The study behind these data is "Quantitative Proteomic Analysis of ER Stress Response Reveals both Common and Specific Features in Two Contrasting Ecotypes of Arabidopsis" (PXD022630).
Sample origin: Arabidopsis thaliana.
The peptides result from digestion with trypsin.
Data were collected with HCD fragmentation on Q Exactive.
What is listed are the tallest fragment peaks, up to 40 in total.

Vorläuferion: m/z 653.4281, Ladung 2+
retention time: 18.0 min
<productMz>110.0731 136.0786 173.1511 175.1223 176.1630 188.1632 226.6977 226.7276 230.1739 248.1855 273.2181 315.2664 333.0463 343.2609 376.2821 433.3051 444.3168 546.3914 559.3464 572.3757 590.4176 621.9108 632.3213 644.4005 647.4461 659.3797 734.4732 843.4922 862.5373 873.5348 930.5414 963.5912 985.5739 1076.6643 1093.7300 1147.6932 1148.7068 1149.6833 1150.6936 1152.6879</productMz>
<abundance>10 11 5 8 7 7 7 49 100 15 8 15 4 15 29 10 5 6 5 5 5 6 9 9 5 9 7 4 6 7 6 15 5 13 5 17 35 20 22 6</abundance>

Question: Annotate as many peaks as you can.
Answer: 376.2821 [y1], 734.4732 [y5], 862.5373 [y6], 963.5912 [y7], 343.2609 [b1], 444.3168 [b2], 572.3757 [b3], 930.5414 [b7], 315.2664 [a1], 644.4005 [precursor-H2O²⁺], 230.1739 [tag ion]

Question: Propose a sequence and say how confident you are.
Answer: [TMT6plex]-LTQALSSK[TMT6plex] [high]

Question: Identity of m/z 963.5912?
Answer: Peak at m/z 963.5912, assigned y7: the last 7 residues (TQALSSK), charge 1+.

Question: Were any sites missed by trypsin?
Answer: No site was missed.

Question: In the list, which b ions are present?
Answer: b1, b2, b3 and b7.

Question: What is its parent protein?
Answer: Dolichyl-diphosphooligosaccharide--protein glycosyltransferase subunit 2 (RPN2, Q93Z16), residues 348 to 355 (other genes whose proteins hold it: 5).